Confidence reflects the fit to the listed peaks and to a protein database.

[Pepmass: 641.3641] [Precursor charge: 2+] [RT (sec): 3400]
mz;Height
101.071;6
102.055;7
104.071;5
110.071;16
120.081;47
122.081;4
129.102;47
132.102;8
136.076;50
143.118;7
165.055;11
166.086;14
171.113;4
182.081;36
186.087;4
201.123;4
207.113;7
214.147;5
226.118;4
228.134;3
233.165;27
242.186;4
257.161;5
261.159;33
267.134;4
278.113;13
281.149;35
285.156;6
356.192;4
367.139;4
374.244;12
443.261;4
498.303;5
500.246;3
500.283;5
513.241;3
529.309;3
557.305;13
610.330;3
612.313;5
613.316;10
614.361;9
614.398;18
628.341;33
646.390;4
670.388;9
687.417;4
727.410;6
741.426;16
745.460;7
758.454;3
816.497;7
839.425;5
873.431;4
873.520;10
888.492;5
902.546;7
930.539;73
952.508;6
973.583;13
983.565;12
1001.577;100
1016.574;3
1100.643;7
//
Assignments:
ion	m/z
F immonium	120.08
Y immonium	136.08
internal VA-28	143.12
internal VA	171.11
y1	182.08
internal AGG	186.09
internal VAG	228.13
a2	233.17
internal IK	242.19
b2	261.16
y2	281.15
internal VAGG	285.16
b3	374.24
b6	646.39
b7	745.46
b8	816.50
b9	873.52
a10	902.55
b10	930.54
a11	973.58
b11-18	983.57
b11	1001.58
b12	1100.64
Assignment: FLIKGSVAGGAVY
Confidence: confident
Mass error: +0.6 ppm
Matched intensity: 60%
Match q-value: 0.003
Source protein: MICOS complex subunit MIC13 (MICOS13, Q5XKP0)
Precursor neutral mass: 1280.714 Da

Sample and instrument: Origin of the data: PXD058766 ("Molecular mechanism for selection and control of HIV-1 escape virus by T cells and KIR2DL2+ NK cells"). The study's record names Homo sapiens and Human immunodeficiency virus 1. Experimental condition: strain: CD4.221-C*12:02; material: B lymphoblastoid cells; treatment: HIV-1 NL4-3 PolV472A infection; genotype: virus Pol V472A mutant; time: 3 days post infection; extract: HLA class I peptides (W6/32 immunoprecipitation); fraction: odd fraction pool. Which protease was used? None; the peptides were measured undigested. Spectra were acquired on Q Exactive HF.